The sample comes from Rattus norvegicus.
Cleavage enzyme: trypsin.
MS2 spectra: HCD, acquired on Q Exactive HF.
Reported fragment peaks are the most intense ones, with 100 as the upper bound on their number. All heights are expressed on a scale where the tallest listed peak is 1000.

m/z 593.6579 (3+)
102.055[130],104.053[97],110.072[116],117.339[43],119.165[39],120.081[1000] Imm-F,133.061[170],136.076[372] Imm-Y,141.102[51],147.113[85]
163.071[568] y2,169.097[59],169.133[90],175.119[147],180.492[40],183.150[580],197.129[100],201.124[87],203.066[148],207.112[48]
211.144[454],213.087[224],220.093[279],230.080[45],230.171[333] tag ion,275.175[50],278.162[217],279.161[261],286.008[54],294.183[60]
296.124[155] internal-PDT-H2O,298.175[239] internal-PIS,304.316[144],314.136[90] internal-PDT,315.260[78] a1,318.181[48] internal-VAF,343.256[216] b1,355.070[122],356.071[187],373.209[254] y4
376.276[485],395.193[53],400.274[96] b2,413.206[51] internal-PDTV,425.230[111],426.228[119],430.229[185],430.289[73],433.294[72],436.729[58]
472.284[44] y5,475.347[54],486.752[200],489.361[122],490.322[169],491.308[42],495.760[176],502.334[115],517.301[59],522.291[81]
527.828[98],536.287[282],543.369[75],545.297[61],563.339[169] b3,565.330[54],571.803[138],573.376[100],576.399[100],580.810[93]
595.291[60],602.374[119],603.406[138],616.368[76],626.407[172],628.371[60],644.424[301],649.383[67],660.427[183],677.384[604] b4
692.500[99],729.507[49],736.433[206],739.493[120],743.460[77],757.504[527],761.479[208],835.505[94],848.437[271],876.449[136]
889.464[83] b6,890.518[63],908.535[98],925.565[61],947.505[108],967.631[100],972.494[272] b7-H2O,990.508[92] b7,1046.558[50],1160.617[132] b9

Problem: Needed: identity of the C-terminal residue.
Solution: It is glycine (G).

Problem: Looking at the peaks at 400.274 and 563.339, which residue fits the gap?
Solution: Subtraction gives 163.065, which matches the residue mass of tyrosine (Y) (163.063).

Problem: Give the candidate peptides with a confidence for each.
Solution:
* [+229.1629]-IGYNPDTVAFVPISG, 99%